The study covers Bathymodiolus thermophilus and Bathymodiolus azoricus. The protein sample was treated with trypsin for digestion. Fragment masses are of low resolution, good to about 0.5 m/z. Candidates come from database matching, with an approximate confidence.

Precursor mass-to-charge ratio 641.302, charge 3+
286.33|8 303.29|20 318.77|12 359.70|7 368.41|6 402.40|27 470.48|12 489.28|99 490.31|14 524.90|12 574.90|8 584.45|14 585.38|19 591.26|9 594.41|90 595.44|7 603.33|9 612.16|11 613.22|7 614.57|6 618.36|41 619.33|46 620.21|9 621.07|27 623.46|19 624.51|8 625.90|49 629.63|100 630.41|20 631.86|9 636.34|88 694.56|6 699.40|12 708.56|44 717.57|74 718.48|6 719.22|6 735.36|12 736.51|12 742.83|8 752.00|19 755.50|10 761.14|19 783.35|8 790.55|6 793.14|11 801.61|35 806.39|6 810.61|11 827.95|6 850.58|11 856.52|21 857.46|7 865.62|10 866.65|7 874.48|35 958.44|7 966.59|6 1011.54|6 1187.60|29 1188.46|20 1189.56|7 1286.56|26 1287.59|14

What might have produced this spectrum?
KGDYGSFTTDDVFSVQR (confident)

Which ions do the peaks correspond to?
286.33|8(y2-NH3) 303.29|20(y2) 318.77|12(y5²⁺) 359.70|7(?) 368.41|6(y6²⁺) 402.40|27(y3) 470.48|12(b9-H2O²⁺) 489.28|99(y4) 490.31|14(y4 13C) 524.90|12(y9-H2O²⁺) 574.90|8(?) 584.45|14(y10²⁺) 585.38|19(b11-H2O²⁺) 591.26|9(b6-NH3) 594.41|90(b11²⁺) 595.44|7(?) 603.33|9(?) 612.16|11(?) 613.22|7(?) 614.57|6(?) 618.36|41(?) 619.33|46(?) 620.21|9(?) 621.07|27(?) 623.46|19(?) 624.51|8(?) 625.90|49(?) 629.63|100(?) 630.41|20(?) 631.86|9(?) 636.34|88(y5) 694.56|6(?) 699.40|12(?) 708.56|44(b13-H2O²⁺) 717.57|74(b13²⁺) 718.48|6(?) 719.22|6(?) 735.36|12(y6) 736.51|12(?) 742.83|8(?) 752.00|19(b14-H2O²⁺) 755.50|10(b7) 761.14|19(b14²⁺) 783.35|8(?) 790.55|6(?) 793.14|11(?) 801.61|35(b15-H2O²⁺) 806.39|6(?) 810.61|11(b15²⁺) 827.95|6(?) 850.58|11(y7) 856.52|21(b8) 857.46|7(b8 13C) 865.62|10(b16-H2O²⁺) 866.65|7(?) 874.48|35(b16²⁺) 958.44|7(?) 966.59|6(?) 1011.54|6(?) 1187.60|29(b11) 1188.46|20(b11 13C) 1189.56|7(?) 1286.56|26(b12) 1287.59|14(b12 13C)

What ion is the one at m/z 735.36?
The ion y6 accounts for m/z 735.36: the last 6 residues (VFSVQR), charge 1+.

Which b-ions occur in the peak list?
b7, b8, b11, b12, b13, b14, b15 and b16.

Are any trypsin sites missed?
Cleavage did not occur after K1; the total is 1.

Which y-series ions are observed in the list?
y2, y3, y4, y5, y6, y7 and y10.